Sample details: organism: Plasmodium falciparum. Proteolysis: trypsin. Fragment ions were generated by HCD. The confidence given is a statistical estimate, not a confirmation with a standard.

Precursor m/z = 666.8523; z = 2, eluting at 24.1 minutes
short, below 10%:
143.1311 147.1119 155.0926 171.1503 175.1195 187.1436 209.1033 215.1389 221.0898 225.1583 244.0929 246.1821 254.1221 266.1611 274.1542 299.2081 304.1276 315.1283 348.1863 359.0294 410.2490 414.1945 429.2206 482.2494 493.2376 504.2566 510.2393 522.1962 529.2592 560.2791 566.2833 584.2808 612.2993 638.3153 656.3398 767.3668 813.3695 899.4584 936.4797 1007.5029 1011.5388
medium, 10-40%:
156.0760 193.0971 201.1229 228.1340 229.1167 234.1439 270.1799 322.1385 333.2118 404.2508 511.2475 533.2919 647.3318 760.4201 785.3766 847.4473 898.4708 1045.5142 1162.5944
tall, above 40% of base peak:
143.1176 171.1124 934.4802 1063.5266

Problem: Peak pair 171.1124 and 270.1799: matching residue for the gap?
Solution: The spacing comes out at 99.0675. That corresponds to valine (V), residue mass 99.0684.

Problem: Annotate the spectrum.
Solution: 147.1119 is y1 | 234.1439 is y2 | 333.2118 is y3 | 404.2508 is y4 | 533.2919 is y5 | 647.3318 is y6 | 760.4201 is y7 | 847.4473 is y8 | 934.4802 is y9 | 1063.5266 is y10 | 1162.5944 is y11 | 171.1124 is b2 | 270.1799 is b3 | 1045.5142 is y10-H2O | 143.1176 is a2 | 201.1229 is int(SL) | 228.1340 is int(LN) | 229.1167 is int(VE) | 244.0929 is int(NE) | 315.1283 is int(NEA) | 414.1945 is int(NEAV)

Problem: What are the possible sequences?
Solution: AVVESSLNEAVSK (almost certain)

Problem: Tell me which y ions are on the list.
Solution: y1, y2, y3, y4, y5, y6, y7, y8, y9, y10 and y11.

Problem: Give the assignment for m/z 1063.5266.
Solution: m/z: 1063.5266 | Ion: y10 | Description: the last 10 residues (ESSLNEAVSK), charge 1+

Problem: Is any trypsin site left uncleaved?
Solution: No.

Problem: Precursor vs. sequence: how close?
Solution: The theoretical m/z is 666.8539, which gives an error of -2.4 ppm.